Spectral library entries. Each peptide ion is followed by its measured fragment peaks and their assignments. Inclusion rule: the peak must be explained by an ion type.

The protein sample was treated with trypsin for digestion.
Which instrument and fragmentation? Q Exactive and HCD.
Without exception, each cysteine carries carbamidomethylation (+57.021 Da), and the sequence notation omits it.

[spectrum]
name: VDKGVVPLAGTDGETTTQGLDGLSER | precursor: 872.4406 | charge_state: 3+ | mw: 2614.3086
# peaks
{183.148, 18} <internal PL-CO>
{185.091, 6} <internal TT-H2O>
{203.102, 3} <internal TT>
{211.143, 20} <internal PL>
{230.112, 8} <internal TQ>
{244.128, 7} <y4-NH3++>
{256.164, 8} <internal GVV>
{282.180, 10} <internal PLA>
{302.097, 5} <internal DGE>
{304.160, 3} <y2>
{325.187, 3} <b3-H2O>
{343.196, 9} <b3>
{348.204, 3} <b7++>
{382.207, 7} <b4-H2O>
{384.259, 15} <internal KGVV>
{391.191, 25} <y3>
{400.215, 12} <b4>
{471.290, 12} <a5>
{478.744, 3} <y9-H2O++>
{499.285, 43} <b5>
{504.276, 6} <y4>
{555.277, 12} <internal PLAGTD>
{561.296, 71} <y5>
{570.357, 16} <a6>
{598.352, 63} <b6>
{676.322, 46} <y6>
{789.405, 22} <y7>
{808.490, 12} <b8>
{828.418, 4} <y8-H2O>
{831.879, 3} <y16-NH3++>
{846.426, 100} <y8>
{879.525, 14} <b9>
{956.471, 6} <y9-H2O>
{957.456, 18} <y9-NH3>
{974.484, 35} <y9>
{1000.975, 6} <y20-NH3++>
{1075.529, 38} <y10>
{1176.578, 24} <y11>
{1277.632, 21} <y12>
{1338.676, 6} <b14>
{1406.658, 6} <y13>
{1578.715, 10} <y15>
{1736.789, 6} <y17>
Confidence: 99%